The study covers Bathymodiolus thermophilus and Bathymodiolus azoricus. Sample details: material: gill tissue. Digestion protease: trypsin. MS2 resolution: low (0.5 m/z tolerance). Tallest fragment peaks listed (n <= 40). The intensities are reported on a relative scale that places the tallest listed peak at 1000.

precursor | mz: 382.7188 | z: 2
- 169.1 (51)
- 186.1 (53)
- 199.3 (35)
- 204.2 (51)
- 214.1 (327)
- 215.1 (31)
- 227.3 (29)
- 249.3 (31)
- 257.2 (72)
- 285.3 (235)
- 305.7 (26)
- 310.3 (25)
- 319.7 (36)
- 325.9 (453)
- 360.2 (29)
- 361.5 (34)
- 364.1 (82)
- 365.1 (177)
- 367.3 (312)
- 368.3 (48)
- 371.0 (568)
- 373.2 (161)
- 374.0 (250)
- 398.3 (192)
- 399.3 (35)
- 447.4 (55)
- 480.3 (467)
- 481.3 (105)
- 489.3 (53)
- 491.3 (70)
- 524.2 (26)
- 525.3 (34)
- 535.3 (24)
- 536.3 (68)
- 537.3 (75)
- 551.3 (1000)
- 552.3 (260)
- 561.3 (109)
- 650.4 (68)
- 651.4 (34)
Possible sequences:
* GGVALYGK (prob. 0.99)
PTMs: none; Elemental formula: C35H57N9O10; Theoretical neutral mass: 763.4228 Da; Intensity explained: 69%; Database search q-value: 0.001; Stretches of unproven order: G7-K8
Ion assignments:
- y2, 204.2
- b3, 214.1
- a4, 257.2
- b4, 285.3
- y6^2, 325.9
- y3, 367.3
- y3 iso1, 368.3
- parent-H2O^2, 374.0
- b5, 398.3
- b5 iso1, 399.3
- y4, 480.3
- y4 iso1, 481.3
- y5, 551.3
- y5 iso1, 552.3
- b6, 561.3
- y6, 650.4
- y6 iso1, 651.4